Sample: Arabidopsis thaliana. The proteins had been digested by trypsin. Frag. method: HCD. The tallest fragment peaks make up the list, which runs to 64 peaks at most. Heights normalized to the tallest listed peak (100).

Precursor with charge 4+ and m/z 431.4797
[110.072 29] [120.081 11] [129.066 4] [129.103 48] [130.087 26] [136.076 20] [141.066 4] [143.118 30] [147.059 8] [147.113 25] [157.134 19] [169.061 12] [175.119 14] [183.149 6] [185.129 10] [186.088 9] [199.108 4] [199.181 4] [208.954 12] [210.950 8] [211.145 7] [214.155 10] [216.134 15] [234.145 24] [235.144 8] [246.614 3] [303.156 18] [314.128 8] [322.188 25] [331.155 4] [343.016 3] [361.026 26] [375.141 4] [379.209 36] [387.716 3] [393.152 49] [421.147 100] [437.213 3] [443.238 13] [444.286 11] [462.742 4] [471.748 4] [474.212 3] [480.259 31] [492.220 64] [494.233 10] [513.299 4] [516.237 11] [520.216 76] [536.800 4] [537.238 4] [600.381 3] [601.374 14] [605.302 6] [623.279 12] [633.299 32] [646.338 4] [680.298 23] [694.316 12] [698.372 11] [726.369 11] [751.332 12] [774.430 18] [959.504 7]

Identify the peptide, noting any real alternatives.
EGDHVIIGQC(pam)RPLSK
Confidence in the match: 0.90
Alternatives: none close

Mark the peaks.
- 147.11: y1
- 234.15: y2
- 444.29: y4
- 600.38: y5
- 774.43: y6
- 387.72: y6(2+)
- 959.50: y8
- 480.26: y8(2+)
- 536.80: y9(2+)
- 129.10: y1-H2O
- 130.09: y1-NH3
- 216.13: y2-H2O
- 379.21: y6-NH3(2+)
- 443.24: y7-NH3(2+)
- 471.75: y8-NH3(2+)
- 169.06: b2-H2O
- 421.15: b4-H2O
- 520.22: b5-H2O
- 633.30: b6-H2O
- 183.15: internal PL-CO
- 186.09: internal GQ
- 211.15: internal PL
- 331.16: internal C(pam)R
- 516.24: internal GQC(pam)R
- 110.07: imm H

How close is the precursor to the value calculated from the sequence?
The mass error is +0.8 ppm, as the calculated m/z is 431.4793.

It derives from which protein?
Small ribosomal subunit protein uS17x (RPS11C, P42733), residues 120 to 134.

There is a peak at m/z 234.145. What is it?
The peak at m/z 234.145 is assigned to y2, which represents the last 2 residues (SK), charge 1+.

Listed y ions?
y1, y2, y4, y5, y6, y8 and y9.